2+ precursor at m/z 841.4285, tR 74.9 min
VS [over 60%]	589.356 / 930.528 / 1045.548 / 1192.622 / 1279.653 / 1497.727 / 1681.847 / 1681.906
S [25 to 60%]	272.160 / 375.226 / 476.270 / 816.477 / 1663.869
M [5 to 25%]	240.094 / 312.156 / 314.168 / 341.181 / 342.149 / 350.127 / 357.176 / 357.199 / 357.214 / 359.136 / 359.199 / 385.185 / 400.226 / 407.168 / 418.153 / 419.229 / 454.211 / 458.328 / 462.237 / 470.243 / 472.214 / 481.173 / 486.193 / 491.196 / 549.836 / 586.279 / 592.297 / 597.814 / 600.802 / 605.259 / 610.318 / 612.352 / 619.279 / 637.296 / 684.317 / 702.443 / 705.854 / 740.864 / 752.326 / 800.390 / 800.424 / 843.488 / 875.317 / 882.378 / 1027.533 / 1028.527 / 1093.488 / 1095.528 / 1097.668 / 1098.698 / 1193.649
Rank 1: ALSMSFDNNLLTEVK
Confidence: firm
Monoisotopic mass: 1680.8393 Da | Explained intensity: 64% | Cleavages seen: 11 of 14 | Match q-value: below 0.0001
Ion assignments: b3+ = 272.160, y3-H2O+ = 357.214, y3+ = 375.226, b4-H2O+ = 385.185, y7-NH3++ = 400.226, b5-H2O+ = 472.214, y4+ = 476.270, int(MSFD) = 481.173, y5+ = 589.356, b6-H2O+ = 619.279, b6+ = 637.296, y6+ = 702.443, y12++ = 705.854, y13-NH3++ = 740.864, b7+ = 752.326, y7+ = 816.477, y8+ = 930.528, y9-H2O+ = 1027.533, y9-NH3+ = 1028.527, y9+ = 1045.548, b10+ = 1093.488, y10+ = 1192.622, y11+ = 1279.653, y13+ = 1497.727, prec+ = 1681.847

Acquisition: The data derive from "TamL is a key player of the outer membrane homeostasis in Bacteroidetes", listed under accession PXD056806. Source organism: Flavobacterium johnsoniae. Recorded for this sample: medium: CYE medium. For digestion, trypsin was used. Instrument for these spectra: timsTOF Pro.